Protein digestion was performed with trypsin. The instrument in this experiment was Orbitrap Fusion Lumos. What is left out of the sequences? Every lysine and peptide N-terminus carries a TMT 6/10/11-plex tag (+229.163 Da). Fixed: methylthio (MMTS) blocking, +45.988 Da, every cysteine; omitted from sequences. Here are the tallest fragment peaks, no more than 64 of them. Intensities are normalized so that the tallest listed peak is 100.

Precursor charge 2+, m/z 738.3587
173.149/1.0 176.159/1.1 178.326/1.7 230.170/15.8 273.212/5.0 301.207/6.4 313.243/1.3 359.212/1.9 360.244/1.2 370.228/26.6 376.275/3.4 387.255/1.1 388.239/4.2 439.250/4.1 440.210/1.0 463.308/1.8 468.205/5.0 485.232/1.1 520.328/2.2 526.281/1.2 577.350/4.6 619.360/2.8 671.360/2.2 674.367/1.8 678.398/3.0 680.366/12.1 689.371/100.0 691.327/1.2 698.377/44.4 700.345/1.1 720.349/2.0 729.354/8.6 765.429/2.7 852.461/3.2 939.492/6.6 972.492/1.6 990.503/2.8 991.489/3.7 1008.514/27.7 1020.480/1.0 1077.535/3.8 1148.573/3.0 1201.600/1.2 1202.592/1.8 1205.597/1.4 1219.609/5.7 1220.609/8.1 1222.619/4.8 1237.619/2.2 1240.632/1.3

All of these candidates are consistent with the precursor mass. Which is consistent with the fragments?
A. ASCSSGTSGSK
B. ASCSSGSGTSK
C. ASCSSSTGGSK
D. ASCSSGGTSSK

ASCSSSTGGSK (C).

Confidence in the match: 0.99
Peak assignments:
- 376.275: y1
- 463.308: y2
- 520.328: y3
- 577.350: y4
- 678.398: y5
- 765.429: y6
- 852.461: y7
- 939.492: y8
- 301.207: b1
- 388.239: b2
- 370.228: b2-H2O
- 273.212: a1
- 360.244: a2
- 729.354: precursor-H2O 2+
- 230.170: tag ion